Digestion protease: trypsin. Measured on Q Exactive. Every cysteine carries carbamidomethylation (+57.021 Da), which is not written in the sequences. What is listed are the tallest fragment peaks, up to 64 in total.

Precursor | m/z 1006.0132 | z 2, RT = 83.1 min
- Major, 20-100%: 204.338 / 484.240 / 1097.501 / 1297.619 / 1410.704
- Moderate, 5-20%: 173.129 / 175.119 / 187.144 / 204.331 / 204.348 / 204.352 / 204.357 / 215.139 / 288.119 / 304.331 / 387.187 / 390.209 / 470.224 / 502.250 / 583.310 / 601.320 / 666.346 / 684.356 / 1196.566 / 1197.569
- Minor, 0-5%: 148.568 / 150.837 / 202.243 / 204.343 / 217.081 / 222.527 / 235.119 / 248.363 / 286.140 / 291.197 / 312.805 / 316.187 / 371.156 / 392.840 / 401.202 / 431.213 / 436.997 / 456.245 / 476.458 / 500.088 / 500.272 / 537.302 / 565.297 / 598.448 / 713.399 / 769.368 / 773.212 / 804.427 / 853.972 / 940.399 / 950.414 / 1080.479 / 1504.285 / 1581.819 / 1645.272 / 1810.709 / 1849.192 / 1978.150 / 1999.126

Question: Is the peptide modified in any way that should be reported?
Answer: No.

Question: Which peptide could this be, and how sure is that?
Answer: TITDAVITVPAYFNDSQR
Reliability: confident

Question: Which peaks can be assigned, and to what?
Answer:
175.119  y1
187.144  a2
215.139  b2
217.081  int(TD)
286.140  int(DAV)
288.119  int(TDA)
316.187  b3
387.187  int(TDAV)
390.209  y3
401.202  int(ITDA)
431.213  b4
484.240  b5-H2O
502.250  b5
583.310  b6-H2O
601.320  b6
1080.479  y9-NH3
1097.501  y9
1196.566  y10
1197.569  y10 iso1
1297.619  y11
1410.704  y12

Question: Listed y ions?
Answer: y1, y3, y9, y10, y11 and y12.

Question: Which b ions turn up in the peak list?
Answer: b2, b3, b4, b5 and b6.

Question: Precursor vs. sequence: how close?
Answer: Using the theoretical m/z of 1006.0102, one obtains an error of +3.0 ppm.

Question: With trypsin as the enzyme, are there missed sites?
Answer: The peptide contains none.